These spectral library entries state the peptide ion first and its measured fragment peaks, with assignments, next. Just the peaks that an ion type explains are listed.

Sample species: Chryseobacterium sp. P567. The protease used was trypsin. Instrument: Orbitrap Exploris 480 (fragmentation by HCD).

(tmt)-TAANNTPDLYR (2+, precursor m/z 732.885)
1. '112.09' '46' imm. R-NH3
2. '136.08' '154' imm. Y
3. '158.09' '80' y1-NH3+
4. '175.12' '600' y1+
5. '213.09' '165' PD internal
6. '230.17' '451' intact tag
7. '249.16' '46' LY-CO internal
8. '277.15' '39' LY internal
9. '303.22' '148' a1+
10. '314.13' '21' TPD internal
11. '321.16' '159' y2-NH3+
12. '326.17' '109' PDL internal
13. '331.22' '310' b1+
14. '338.18' '79' y2+
15. '374.26' '79' a2+
16. '384.24' '27' b2-H2O+
17. '402.25' '255' b2+
18. '434.24' '79' y3-NH3+
19. '445.30' '40' a3+
20. '451.27' '1000' y3+
21. '473.29' '218' b3+
22. '489.23' '38' PDLY internal
23. '549.27' '55' y4-NH3+
24. '559.34' '36' a4+
25. '566.29' '20' y4+
26. '587.33' '239' b4+
27. '646.32' '146' y5-NH3+
28. '663.35' '189' y5+
29. '673.38' '59' a5+
30. '701.38' '345' b5+
31. '723.88' '182' precursor-H2O++
32. '724.37' '305' precursor-NH3++
33. '746.38' '18' y6-H2O+
34. '747.37' '18' y6-NH3+
35. '764.39' '83' y6+
36. '774.43' '158' a6+
37. '784.41' '48' b6-H2O+
38. '785.40' '22' b6-NH3+
39. '802.42' '409' b6+
40. '861.41' '57' y7-NH3+
41. '878.43' '94' y7+
42. '975.45' '43' y8-NH3+
43. '992.48' '124' y8+
44. '996.49' '32' b8-H2O+
45. '997.48' '96' b8-NH3+
46. '1014.50' '659' b8+
47. '1063.51' '220' y9+
48. '1099.59' '21' a9+
49. '1110.56' '23' b9-NH3+
50. '1117.53' '24' y10-NH3+
51. '1127.59' '127' b9+
52. '1134.55' '343' y10+
53. '1262.66' '31' a10+
54. '1290.64' '59' b10+
Match probability: 99%

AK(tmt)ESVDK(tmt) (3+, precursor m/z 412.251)
1. '159.11' '182' SV-CO internal
2. '169.10' '15' SV-H2O internal
3. '187.11' '40' SV internal
4. '189.09' '29' ES-CO internal
5. '199.07' '95' ES-H2O internal
6. '215.10' '20' VD internal
7. '215.15' '16' b2++
8. '217.08' '55' ES internal
9. '230.17' '439' intact tag
10. '279.68' '13' b3++
11. '314.19' '53' b4-H2O++
12. '323.19' '36' b4++
13. '359.25' '13' y1-NH3+
14. '376.28' '541' y1+
15. '401.31' '30' a2+
16. '429.30' '583' b2+
17. '473.29' '30' y2-H2O+
18. '487.31' '45' K(tmt)E internal
19. '491.30' '1000' y2+
20. '530.35' '65' a3+
21. '556.33' '48' K(tmt)ES-H2O internal
22. '558.34' '220' b3+
23. '574.34' '29' K(tmt)ES internal
24. '582.35' '29' y6++
25. '590.37' '250' y3+
26. '617.38' '55' a4+
27. '627.37' '144' b4-H2O+
28. '645.38' '157' b4+
29. '677.40' '104' y4+
30. '788.43' '18' y5-H2O+
31. '806.45' '18' y5+
Match probability: 99%

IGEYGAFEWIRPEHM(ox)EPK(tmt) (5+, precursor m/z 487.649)
1. '110.07' '1000' imm. H
2. '120.08' '253' imm. F
3. '136.08' '41' imm. Y
4. '159.09' '119' imm. W
5. '227.10' '19' PE internal
6. '230.17' '186' intact tag
7. '237.17' '205' y2++
8. '249.12' '41' FE-CO internal
9. '277.12' '32' FE internal
10. '282.15' '50' b3-H2O+
11. '366.70' '21' y4-NH3++
12. '376.28' '403' y1+
13. '463.23' '44' b4+
14. '473.33' '810' y2+
15. '520.25' '72' b5+
16. '548.28' '24' y7-NH3++
17. '562.61' '53' b14+++
18. '584.36' '80' y3-H2O+
19. '591.29' '64' b6+
20. '602.37' '47' y3+
21. '661.84' '26' b11++
22. '662.34' '26' b11++ M+1
23. '682.37' '47' y9-H2O++
24. '685.41' '25' y4-CH4SO+
25. '710.36' '19' b12++
26. '738.36' '23' b7+
27. '752.42' '36' y10-CH4SO++
28. '774.88' '279' b13++
29. '784.42' '19' y10++
30. '843.41' '22' b14++
31. '867.40' '55' b8+
Match probability: 95%

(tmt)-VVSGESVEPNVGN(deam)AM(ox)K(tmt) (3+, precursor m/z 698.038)
1. '159.11' '59' VS-CO internal
2. '184.11' '148' PN-CO internal
3. '186.12' '100' NV-CO internal
4. '187.07' '33' GE internal
5. '187.11' '37' VS internal
6. '199.07' '116' ES-H2O internal
7. '212.10' '950' PN internal
8. '214.12' '31' NV internal
9. '217.08' '34' ES internal
10. '229.12' '38' VE internal
11. '230.17' '308' intact tag
12. '262.16' '42' y2++
13. '297.68' '52' y3++
14. '301.24' '106' a1+
15. '311.17' '201' PNV internal
16. '316.15' '35' ESV internal
17. '323.13' '116' EPN-H2O internal
18. '329.24' '206' b1+
19. '341.15' '28' EPN internal
20. '355.19' '53' y4++
21. '368.19' '49' PNVG internal
22. '376.28' '342' y1+
23. '383.70' '76' y5++
24. '428.31' '245' b2+
25. '433.24' '37' y6++
26. '459.31' '221' y2-CH4SO+
27. '483.22' '55' PNVGN(deam) internal
28. '506.79' '50' y8-CH4SO++
29. '515.34' '132' b3+
30. '523.31' '273' y2+
31. '530.27' '43' y8-NH3++
32. '530.35' '383' y3-CH4SO+
33. '538.78' '205' y8++
34. '572.36' '128' b4+
35. '594.35' '350' y3+
36. '645.38' '193' y4-CH4SO+
37. '673.41' '74' a5+
38. '701.40' '480' b5+
39. '702.40' '748' y5-CH4SO+
40. '709.37' '198' y4+
41. '760.44' '74' a6+
42. '766.40' '656' y5+
43. '770.42' '429' b6-H2O+
44. '788.43' '820' b6+
45. '801.47' '112' y6-CH4SO+
46. '859.51' '112' a7+
47. '865.46' '110' y6+
48. '869.49' '179' b7-H2O+
49. '887.50' '416' b7+
50. '915.51' '42' y7-CH4SO+
51. '979.51' '50' y7+
52. '988.55' '127' a8+
53. '998.53' '41' b8-H2O+
54. '1012.56' '156' y8-CH4SO+
55. '1016.55' '1000' b8+
56. '1076.56' '124' y8+
57. '1227.65' '58' b10+
Match probability: 99%